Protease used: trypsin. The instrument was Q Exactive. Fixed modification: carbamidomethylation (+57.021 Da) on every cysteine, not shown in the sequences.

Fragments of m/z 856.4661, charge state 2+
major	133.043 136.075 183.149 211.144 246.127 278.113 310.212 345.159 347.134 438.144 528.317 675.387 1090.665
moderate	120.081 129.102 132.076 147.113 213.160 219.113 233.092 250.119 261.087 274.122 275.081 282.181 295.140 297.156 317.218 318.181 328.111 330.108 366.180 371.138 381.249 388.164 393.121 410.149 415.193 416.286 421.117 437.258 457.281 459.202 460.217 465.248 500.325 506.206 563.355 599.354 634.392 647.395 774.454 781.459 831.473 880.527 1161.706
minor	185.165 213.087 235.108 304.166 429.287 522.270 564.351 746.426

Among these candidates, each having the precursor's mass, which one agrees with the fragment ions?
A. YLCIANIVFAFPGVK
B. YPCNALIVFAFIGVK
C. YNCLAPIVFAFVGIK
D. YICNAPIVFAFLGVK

Candidate C.

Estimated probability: 99%
Fragment ions: [(147.113, "y_1"), (317.218, "y_3"), (416.286, "y_4"), (563.355, "y_5"), (634.392, "y_6"), (781.459, "y_7"), (880.527, "y_8"), (1090.665, "y_10"), (1161.706, "y_11"), (278.113, "b_2"), (438.144, "b_3"), (129.102, "y_1-H2O"), (261.087, "b_2-NH3"), (421.117, "b_3-NH3"), (250.119, "a_2"), (410.149, "a_3"), (282.181, "LAP internal"), (304.166, "FVG internal"), (310.212, "PIV internal"), (318.181, "VFA internal"), (345.159, "CLA internal"), (366.180, "FAF internal"), (381.249, "APIV internal"), (388.164, "NCL internal"), (457.281, "PIVF internal"), (459.202, "NCLA internal"), (465.248, "VFAF internal"), (528.317, "PIVFA internal"), (675.387, "PIVFAF internal"), (120.081, "imm F"), (133.043, "imm C(cam)"), (136.075, "imm Y")]